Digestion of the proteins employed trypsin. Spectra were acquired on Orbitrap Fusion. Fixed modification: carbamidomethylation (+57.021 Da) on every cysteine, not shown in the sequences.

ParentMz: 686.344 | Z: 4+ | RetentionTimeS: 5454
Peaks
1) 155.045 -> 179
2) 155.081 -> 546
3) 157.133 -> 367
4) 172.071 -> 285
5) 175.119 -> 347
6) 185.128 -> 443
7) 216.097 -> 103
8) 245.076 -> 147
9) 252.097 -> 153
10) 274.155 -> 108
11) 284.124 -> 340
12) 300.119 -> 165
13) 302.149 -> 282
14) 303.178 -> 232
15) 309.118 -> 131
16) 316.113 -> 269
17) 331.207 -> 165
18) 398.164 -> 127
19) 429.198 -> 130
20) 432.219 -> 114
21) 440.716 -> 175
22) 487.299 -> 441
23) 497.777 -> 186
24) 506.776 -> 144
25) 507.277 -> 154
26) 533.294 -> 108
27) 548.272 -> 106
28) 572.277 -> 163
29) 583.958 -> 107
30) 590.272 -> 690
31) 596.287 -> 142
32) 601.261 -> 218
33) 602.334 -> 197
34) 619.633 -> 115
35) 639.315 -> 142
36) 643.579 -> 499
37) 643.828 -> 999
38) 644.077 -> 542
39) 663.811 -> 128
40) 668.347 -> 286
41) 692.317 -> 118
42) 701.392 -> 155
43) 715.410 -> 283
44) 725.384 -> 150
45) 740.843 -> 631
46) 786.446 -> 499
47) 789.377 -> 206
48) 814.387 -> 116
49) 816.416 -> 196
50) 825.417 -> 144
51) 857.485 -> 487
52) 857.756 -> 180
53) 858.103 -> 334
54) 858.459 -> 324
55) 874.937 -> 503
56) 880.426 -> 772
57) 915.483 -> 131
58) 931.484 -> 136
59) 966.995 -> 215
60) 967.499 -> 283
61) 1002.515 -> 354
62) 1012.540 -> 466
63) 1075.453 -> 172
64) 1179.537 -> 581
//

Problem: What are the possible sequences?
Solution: GNPGENGLAALPGREDEAHAAIDQAIR
Confidence in the match: very high, 99%

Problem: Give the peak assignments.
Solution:
b14-H2O²⁺	643.828
y16²⁺	874.937
y25⁴⁺	643.579
y7	786.446
y8	857.485
y4	487.299
y19²⁺	1002.515
y1	175.119
internal PGE	284.124
b2	172.071
y6	715.410
y18²⁺ M+1	967.499
internal DEA	316.113
y18²⁺	966.995
y9²⁺	497.777
b2-NH3	155.045
b3-NH3	252.097
y21³⁺	725.384
y24³⁺	825.417
y17²⁺	931.484
b4-NH3	309.118
internal NPGE	398.164
y10²⁺	533.294
Another precursor seems to contribute: LAEDFPGFPSDPDHVEQR/3 at m/z 685.98, with b2 185.128, y2 303.178, b4 429.198, y3 432.219, y5 668.347, y7 880.426, y10 1179.537